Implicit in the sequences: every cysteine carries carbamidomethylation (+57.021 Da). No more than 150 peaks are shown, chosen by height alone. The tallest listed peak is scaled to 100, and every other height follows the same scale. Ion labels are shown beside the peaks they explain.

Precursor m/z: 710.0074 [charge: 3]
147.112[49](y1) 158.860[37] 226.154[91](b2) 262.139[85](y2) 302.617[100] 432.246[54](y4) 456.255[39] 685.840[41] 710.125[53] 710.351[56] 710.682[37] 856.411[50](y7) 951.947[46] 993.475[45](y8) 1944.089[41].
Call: KPTEEFFQQHNYFGLDK (90%)
Modified residues: none
Molecular formula: C99H138N24O29
Mass error: -2.7 ppm
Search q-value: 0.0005
Protein: UDP-N-acetylglucosamine diphosphorylase (ASPBRDRAFT_48891, A0A1L9U4I9)
Residues: 196-212
Order not fixed by the main ion series: K1-P2, T3-Q9, N11-F13, G14-L15

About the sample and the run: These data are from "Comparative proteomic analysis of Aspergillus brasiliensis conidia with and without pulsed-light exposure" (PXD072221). Sample origin: Aspergillus brasiliensis CBS 101740. Sample details: strain: CBS 101740; material: conidia; treatment: pulsed light; dose: 1.24 J/cm2. Cleavage enzyme: trypsin. Data acquired on Q Exactive HF.